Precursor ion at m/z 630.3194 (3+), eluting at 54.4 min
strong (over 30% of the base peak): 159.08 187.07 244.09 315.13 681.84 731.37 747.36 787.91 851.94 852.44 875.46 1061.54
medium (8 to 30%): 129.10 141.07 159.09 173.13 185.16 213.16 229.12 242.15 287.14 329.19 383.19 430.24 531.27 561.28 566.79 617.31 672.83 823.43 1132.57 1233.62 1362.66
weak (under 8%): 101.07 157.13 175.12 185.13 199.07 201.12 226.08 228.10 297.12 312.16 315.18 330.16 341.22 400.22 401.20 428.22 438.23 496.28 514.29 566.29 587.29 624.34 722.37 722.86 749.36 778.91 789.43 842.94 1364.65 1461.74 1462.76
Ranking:
1. DAGAIVETAWKWMTGPR [0.99]
Modified residues: none
Formula: C85H129N23O24S
Theoretical neutral mass: 1887.9302 Da
Precursor error: +3.3 ppm
Backbone bonds with an ion: 14 of 16
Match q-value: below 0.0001
Source protein: UDP-glucose 4-epimerase (Amuc_1125, B2UR66)
Species: Akkermansia muciniphila
Observed mass: 1887.936 Da
Stretches of unproven order: D1-A2, G15-P16
Assigned peaks: 175.12 is y1, 329.19 is y3, 430.24 is y4, 561.28 is y5, 747.36 is y6, 875.46 is y7, 438.23 is y7++, 1061.54 is y8, 531.27 is y8++, 1132.57 is y9, 566.79 is y9++, 1233.62 is y10, 617.31 is y10++, 1362.66 is y11, 681.84 is y11++, 1461.74 is y12, 731.37 is y12++, 787.91 is y13++, 823.43 is y14++, 851.94 is y15++, 187.07 is b2, 244.09 is b3, 315.13 is b4, 428.22 is b5, 672.83 is y11-H2O++, 722.37 is y12-H2O++, 722.86 is y12-NH3++, 778.91 is y13-H2O++, 842.94 is y15-H2O++, 226.08 is b3-H2O, 297.12 is b4-H2O, 159.08 is a2, 287.14 is a4, 157.13 is int(AI-CO), 185.13 is int(AI), 185.16 is int(IV-CO), 201.12 is int(VE-CO), 213.16 is int(IV), 229.12 is int(VE), 242.15 is int(GAI), 312.16 is int(VET-H2O), 315.18 is int(WK), 330.16 is int(VET), 341.22 is int(GAIV), 401.20 is int(VETA), 159.09 is immonium W, 852.44 is y15++ 13C

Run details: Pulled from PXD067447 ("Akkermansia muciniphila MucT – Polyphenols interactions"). Species of origin: Akkermansia muciniphila ATCC BAA-835. The sample: strain: MucT (ATCC BAA-835); material: cells; medium: basal medium; treatment: vehicle control; time: 12 h. enzyme=trypsin. Precursors were fragmented using HCD; instrument: Orbitrap Exploris 480.